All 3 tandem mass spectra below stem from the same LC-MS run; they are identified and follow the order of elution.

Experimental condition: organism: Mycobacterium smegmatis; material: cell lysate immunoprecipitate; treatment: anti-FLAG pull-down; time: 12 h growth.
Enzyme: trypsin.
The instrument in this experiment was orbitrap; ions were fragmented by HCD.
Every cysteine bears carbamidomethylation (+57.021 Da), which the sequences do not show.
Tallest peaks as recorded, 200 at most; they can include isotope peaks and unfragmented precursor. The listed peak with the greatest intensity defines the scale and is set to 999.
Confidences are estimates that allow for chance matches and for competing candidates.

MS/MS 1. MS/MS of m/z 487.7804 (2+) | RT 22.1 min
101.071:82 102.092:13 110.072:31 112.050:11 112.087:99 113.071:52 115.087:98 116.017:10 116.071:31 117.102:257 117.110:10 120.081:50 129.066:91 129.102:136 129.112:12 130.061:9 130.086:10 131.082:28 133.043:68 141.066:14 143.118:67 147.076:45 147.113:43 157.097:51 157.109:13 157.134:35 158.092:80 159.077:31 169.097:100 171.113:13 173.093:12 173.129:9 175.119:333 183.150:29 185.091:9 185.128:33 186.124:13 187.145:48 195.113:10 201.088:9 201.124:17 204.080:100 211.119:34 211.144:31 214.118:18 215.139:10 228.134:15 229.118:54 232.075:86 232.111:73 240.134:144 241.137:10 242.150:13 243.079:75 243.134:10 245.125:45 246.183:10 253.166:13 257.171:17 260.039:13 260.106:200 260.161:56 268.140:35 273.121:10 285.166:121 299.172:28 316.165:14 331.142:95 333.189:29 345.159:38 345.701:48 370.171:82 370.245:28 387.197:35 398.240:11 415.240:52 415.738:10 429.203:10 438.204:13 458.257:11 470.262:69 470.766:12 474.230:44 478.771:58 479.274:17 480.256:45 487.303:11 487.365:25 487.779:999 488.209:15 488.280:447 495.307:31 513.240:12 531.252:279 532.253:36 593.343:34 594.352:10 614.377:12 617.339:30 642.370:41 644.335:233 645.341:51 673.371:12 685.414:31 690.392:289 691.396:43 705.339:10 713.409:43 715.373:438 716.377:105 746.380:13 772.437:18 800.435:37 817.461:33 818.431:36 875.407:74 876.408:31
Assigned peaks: 175.119 = y1 +R; 333.189 = y3 +AS; 480.256 = y4 +F; 593.343 = y5 +L; 690.392 = y6 +P; 345.701 = y6++; 129.066 = b2 +GA; 285.166 = b3 +R; 495.307 = b5 +PL; 642.370 = b6 +F; 713.409 = b7 +A; 800.435 = b8 +S; 157.109 = y1-H2O; 158.092 = y1-NH3; 245.125 = y2-NH3; 316.165 = y3-NH3; 673.371 = y6-NH3; 415.240 = y7-NH3++; 268.140 = b3-NH3; 101.071 = a2; 257.171 = a3; 614.377 = a6; 685.414 = a7; 478.771 = prec-H2O++; 487.779 = prec++; 112.087 = immonium R-NH3; 120.081 = immonium F; 129.112 = immonium R; 415.738 = y7-NH3++ iso1; 479.274 = prec-H2O++ iso1; 488.280 = prec++ iso1; 594.352 = y5 iso1; 691.396 = y6 iso1
Rank 1: GARPLFASR
Certainty: 0.99
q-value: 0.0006
Likely interfering peptide: VCALGSPDR (2+), giving 260.106 = b2; 331.142 = b3; 387.197 = y3; 474.230 = y4; 531.252 = y5; 644.335 = y6; 715.373 = y7; 875.407 = y8

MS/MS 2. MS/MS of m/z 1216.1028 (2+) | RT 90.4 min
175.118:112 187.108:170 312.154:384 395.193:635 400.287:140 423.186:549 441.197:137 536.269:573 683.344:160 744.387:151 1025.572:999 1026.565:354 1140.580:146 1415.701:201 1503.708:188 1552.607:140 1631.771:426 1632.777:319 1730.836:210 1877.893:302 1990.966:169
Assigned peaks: 175.118 = y1 +R; 744.387 = y6; 1025.572 = y9 +PAI; 1140.580 = y10 +D; 1415.701 = y13 +SST; 1631.771 = y15 +ES; 1730.836 = y16 +V; 1877.893 = y17 +F; 1990.966 = y18 +L; 441.197 = b4; 1503.708 = b14; 423.186 = b4-H2O; 536.269 = b5-H2O; 683.344 = b6-H2O; 312.154 = int(PDV); 1632.777 = y15 iso1
Rank 1: EPDVLFVESSSTDPAIAEQIQR
Certainty: 0.90
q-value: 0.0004

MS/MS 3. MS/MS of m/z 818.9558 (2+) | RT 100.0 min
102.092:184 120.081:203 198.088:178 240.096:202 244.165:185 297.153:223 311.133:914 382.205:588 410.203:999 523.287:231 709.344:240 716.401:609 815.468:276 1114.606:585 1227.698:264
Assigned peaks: 716.401 = y7; 815.468 = y8 +V; 1114.606 = y11 +DAL; 1227.698 = y12 +I; 240.096 = b2 +[Gln->pyro-Glu]-QQ; 311.133 = b3 +A; 410.203 = b4 +V; 523.287 = b5 +I; 709.344 = b7 +DA; 382.205 = a4
Rank 1: [Gln->pyro-Glu]-QQAVIDALVGAGLDRK
Certainty: 0.90
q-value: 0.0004